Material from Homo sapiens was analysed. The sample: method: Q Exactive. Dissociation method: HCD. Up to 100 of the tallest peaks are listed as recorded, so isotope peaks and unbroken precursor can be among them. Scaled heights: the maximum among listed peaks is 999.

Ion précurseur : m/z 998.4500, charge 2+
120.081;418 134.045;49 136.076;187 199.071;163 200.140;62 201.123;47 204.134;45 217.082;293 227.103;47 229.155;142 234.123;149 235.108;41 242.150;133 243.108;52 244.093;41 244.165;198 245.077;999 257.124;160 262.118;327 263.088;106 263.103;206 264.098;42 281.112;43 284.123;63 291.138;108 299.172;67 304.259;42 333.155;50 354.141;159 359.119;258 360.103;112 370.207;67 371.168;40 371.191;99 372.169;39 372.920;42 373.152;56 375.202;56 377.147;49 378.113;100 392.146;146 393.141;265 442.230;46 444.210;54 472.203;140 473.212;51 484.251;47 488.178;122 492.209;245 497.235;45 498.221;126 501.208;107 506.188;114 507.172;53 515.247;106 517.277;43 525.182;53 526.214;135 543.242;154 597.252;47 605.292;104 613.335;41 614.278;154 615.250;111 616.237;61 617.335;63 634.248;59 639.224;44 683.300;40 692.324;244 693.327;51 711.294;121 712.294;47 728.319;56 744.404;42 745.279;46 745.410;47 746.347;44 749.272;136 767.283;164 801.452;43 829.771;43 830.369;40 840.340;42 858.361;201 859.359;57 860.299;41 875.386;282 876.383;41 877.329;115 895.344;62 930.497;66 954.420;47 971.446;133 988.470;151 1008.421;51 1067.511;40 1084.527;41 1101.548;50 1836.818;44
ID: NEN(+0.98)LAANFLLQQNFDED
Assignment confidence: very strong
Modified residues: deamidation on N3; Chemical formula: C86H126N22O33; Calculated mass: 1994.8858 Da; From protein: UV excision repair protein RAD23 homolog B (RAD23B, P54727); Species: Homo sapiens; Precursor neutral mass: 1994.885 Da; Stretches of unproven order: N1-E2
Annotated peaks: 134.045 y1; 263.088 y2; 378.113 y3; 525.182 y4; 639.224 y5; 767.283 y6; 895.344 y7; 1008.421 y8; 244.093 b2; 359.119 b3; 472.203 b4; 543.242 b5; 614.278 b6; 728.319 b7; 875.386 b8; 988.470 b9; 1101.548 b10; 245.077 y2-H2O; 360.103 y3-H2O; 507.172 y4-H2O; 749.272 y6-H2O; 877.329 y7-H2O; 526.214 b5-NH3; 597.252 b6-NH3; 711.294 b7-NH3; 858.361 b8-NH3; 971.446 b9-NH3; 1084.527 b10-NH3; 444.210 a4; 515.247 a5; 234.123 int NF-CO; 235.108 int FD-CO; 242.150 int LQ; 243.108 int QN; 257.124 int QQ; 262.118 int NF; 263.103 int FD; 333.155 int ANF; 370.207 int LQQ; 371.168 int QQN; 371.191 int N(+0.98)LAA; 375.202 int NFL; 377.147 int NFD; 392.146 int FDE; 484.251 int LQQN; 506.188 int NFDE; 120.081 Imm-F; 712.294 b7-NH3 isotope; 859.359 b8-NH3 isotope; 876.383 b8 isotope